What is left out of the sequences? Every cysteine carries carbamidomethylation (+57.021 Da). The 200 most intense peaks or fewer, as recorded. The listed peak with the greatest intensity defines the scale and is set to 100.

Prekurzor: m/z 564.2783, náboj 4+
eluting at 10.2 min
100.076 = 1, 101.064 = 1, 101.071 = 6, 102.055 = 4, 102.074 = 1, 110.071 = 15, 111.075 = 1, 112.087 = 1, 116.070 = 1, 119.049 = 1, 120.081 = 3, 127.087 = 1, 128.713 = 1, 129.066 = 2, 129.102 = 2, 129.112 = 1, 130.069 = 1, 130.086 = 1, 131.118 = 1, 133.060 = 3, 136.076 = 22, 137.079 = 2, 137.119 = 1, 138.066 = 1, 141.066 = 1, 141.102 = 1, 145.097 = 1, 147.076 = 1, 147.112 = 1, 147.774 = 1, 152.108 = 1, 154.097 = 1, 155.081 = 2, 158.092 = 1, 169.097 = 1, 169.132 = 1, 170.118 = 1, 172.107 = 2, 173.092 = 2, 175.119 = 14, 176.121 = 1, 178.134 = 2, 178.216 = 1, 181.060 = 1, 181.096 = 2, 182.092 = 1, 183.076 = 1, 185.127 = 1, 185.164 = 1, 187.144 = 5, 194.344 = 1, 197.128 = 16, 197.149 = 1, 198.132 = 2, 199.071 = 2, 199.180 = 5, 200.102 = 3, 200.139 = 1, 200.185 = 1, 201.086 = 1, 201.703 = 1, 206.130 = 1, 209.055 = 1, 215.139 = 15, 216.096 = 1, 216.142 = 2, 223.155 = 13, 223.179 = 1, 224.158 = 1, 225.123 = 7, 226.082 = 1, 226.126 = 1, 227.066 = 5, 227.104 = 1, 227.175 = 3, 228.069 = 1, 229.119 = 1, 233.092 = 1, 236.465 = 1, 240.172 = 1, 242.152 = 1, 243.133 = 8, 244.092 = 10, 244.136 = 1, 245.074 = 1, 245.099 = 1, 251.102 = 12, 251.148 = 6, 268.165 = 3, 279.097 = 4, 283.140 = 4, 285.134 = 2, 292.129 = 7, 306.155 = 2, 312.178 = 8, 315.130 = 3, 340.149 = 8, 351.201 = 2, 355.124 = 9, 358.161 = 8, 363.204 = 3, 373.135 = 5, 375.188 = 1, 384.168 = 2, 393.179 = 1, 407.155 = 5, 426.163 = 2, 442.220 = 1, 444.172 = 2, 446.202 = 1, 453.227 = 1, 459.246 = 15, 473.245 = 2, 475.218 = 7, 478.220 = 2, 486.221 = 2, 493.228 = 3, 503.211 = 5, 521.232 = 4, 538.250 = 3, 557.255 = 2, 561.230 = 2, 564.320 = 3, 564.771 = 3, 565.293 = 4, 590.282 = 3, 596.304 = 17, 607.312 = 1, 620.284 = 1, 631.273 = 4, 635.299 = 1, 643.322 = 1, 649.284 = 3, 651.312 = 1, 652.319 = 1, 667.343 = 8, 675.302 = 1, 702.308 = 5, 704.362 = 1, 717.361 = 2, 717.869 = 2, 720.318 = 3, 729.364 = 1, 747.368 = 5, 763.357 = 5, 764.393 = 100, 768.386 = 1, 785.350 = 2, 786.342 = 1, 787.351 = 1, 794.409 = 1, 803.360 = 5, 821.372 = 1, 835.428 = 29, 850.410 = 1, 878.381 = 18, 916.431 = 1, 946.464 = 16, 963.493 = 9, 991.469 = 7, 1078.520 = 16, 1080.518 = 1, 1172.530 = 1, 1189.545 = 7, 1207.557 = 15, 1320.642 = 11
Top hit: ELDYQATLLEDQAPAHFHR
Assignment confidence: 99%
PTMs: none; Mass error: +1.2 ppm; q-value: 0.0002; Observed mass: 2253.084 Da
Annotated peaks: 101.071 [immonium Q], 102.055 [a1+], 102.074 [immonium Q isotope], 110.071 [immonium H], 111.075 [immonium H isotope], 112.087 [immonium R-NH3], 120.081 [immonium F], 129.112 [immonium R], 136.076 [immonium Y], 137.079 [immonium Y isotope], 141.102 [internal AP-CO], 145.097 [internal AT-CO], 155.081 [internal AT-H2O], 158.092 [y1-NH3+], 169.097 [internal AP], 172.107 [internal QA-CO], 173.092 [internal AT], 175.119 [y1+], 176.121 [y1+ isotope], 199.180 [internal LL-CO], 200.102 [internal QA], 200.185 [internal LL-CO isotope], 215.139 [a2+], 216.096 [internal DQ-CO], 216.142 [a2+ isotope], 225.123 [b2-H2O+], 226.126 [b2-H2O+ isotope], 227.066 [internal ED-H2O], 227.175 [internal LL], 228.069 [internal ED-H2O isotope], 229.119 [internal LD], 243.133 [b2+], 244.092 [internal DQ], 244.136 [b2+ isotope], 245.074 [internal ED], 251.102 [internal DY-CO], 279.097 [internal DY], 285.134 [internal HF], 292.129 [internal YQ], 306.155 [internal PAH], 312.178 [y2+], 315.130 [internal DQA], 340.149 [b3-H2O+], 355.124 [internal EDQ-H2O], 358.161 [b3+], 373.135 [internal EDQ], 407.155 [internal DYQ], 442.220 [y3-NH3+], 444.172 [internal EDQA], 453.227 [internal PAHF], 459.246 [y3+], 486.221 [internal LEDQ], 493.228 [internal AHFH], 503.211 [b4-H2O+], 590.282 [internal PAHFH], 596.304 [y4+], 631.273 [b5-H2O+], 649.284 [b5+], 652.319 [y11-NH3++], 667.343 [y5+], 702.308 [b6-H2O+], 717.361 [y12++], 717.869 [y12++ isotope], 720.318 [b6+], 747.368 [y6-NH3+], 764.393 [y6+], 794.409 [y14-H2O++], 803.360 [b7-H2O+], 821.372 [b7+], 835.428 [y7+], 916.431 [b8-H2O+], 946.464 [y8-NH3+], 963.493 [y8+], 1078.520 [y9+], 1189.545 [y10-H2O+], 1207.557 [y10+], 1320.642 [y11+]

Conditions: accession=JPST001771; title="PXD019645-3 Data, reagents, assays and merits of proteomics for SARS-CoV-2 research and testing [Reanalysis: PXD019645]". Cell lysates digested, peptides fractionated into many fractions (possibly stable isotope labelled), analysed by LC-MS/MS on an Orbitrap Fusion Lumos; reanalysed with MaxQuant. The sample: material: cells. The proteins were cleaved with trypsin. MS used: Orbitrap Fusion Lumos.